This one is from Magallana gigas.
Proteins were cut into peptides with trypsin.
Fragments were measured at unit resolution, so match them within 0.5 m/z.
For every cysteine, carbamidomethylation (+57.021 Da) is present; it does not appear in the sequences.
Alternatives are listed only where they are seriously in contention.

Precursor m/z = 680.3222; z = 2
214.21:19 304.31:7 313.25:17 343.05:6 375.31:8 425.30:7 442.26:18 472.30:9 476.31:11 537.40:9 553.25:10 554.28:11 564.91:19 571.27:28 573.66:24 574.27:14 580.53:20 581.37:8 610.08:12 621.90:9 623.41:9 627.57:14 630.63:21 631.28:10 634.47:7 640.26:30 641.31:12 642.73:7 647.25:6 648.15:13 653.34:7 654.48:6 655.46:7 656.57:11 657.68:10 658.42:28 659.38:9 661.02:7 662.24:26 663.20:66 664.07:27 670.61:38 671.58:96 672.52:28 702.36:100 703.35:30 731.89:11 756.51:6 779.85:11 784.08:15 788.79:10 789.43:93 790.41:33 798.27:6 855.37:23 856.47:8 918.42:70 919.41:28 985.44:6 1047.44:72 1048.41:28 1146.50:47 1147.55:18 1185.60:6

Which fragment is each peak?
304.31 y2, 375.31 y3, 476.31 y4, 702.36 y6, 789.43 y7, 918.42 y8, 1047.44 y9, 1146.50 y10, 214.21 b2, 313.25 b3, 442.26 b4, 571.27 b5, 658.42 b6, 985.44 b9, 1185.60 b11, 425.30 b4-NH3, 553.25 b5-H2O, 554.28 b5-NH3, 640.26 b6-H2O, 671.58 precursor-H2O²⁺, 659.38 b6 iso1, 703.35 y6 iso1, 790.41 y7 iso1, 919.41 y8 iso1, 1048.41 y9 iso1, 1147.55 y10 iso1

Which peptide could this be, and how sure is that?
1) VNVEESPETAER (99%)

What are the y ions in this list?
y2, y3, y4, y6, y7, y8, y9 and y10.

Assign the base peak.
mz=702.36; ion=y6; description=the last 6 residues (PETAER), charge 1+

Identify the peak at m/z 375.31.
The peak at m/z 375.31 belongs to y3, i.e. the last 3 residues (AER), charge 1+.

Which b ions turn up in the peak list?
b2, b3, b4, b5, b6, b9 and b11.